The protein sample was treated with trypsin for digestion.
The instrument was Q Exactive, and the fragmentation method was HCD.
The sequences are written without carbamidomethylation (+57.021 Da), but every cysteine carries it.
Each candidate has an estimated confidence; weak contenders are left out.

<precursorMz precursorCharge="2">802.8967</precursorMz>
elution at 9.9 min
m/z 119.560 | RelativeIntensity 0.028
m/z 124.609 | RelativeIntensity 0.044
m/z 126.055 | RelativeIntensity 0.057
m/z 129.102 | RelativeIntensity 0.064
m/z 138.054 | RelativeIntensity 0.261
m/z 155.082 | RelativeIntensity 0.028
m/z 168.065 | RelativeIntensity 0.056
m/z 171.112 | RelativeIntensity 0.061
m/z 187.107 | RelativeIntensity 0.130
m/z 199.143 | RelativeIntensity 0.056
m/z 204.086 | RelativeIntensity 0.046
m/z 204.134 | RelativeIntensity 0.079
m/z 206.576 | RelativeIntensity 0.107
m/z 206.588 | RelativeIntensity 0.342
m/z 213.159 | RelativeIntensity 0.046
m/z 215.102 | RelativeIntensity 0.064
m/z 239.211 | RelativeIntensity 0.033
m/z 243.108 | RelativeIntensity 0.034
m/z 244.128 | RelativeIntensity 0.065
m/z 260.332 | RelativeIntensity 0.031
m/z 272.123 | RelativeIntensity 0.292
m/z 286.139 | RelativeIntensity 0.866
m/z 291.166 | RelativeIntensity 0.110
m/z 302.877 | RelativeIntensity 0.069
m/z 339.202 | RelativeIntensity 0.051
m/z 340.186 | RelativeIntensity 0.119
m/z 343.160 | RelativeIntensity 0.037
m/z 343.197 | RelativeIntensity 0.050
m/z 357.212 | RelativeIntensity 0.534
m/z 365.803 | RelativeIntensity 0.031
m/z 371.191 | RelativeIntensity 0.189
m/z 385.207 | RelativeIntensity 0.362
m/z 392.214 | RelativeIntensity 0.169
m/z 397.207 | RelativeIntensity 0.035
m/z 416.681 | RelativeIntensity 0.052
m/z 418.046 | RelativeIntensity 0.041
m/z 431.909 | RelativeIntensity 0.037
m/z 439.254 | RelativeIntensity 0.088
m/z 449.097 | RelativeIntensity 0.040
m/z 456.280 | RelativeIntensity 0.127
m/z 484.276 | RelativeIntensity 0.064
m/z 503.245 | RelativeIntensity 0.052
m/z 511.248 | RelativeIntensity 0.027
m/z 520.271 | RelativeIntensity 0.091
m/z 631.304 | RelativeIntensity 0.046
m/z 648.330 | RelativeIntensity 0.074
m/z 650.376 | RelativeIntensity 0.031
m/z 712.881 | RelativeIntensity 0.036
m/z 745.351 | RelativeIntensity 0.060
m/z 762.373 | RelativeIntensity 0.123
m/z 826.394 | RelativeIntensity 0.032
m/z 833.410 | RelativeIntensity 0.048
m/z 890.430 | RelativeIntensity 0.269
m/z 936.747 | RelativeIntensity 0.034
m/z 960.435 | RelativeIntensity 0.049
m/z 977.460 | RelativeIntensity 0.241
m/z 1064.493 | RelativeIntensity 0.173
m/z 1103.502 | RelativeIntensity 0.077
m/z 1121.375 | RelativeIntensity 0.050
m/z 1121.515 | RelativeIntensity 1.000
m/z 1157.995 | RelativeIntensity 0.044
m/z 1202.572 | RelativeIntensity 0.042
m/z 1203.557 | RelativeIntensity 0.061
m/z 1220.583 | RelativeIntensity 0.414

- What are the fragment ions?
  204.13: y2
291.17: y3
392.21: y4
520.27: y5
648.33: y6
762.37: y7
833.41: y8
890.43: y9
977.46: y10
1064.49: y11
1121.52: y12
1220.58: y13
171.11: b2
286.14: b3
385.21: b4
484.28: b5
129.10: y1-H2O
187.11: y2-NH3
503.25: y5-NH3
631.30: y6-NH3
745.35: y7-NH3
960.44: y10-NH3
1103.50: y12-H2O
1202.57: y13-H2O
1203.56: y13-NH3
357.21: a4
456.28: a5
199.14: int. VV
215.10: int. DV
243.11: int. NQ
244.13: int. VGS
272.12: int. GDV
343.20: int. VVGS
371.19: int. GDVV

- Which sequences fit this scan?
  IGDVVGSSGANQQTSGK
Reliability: confident, 99%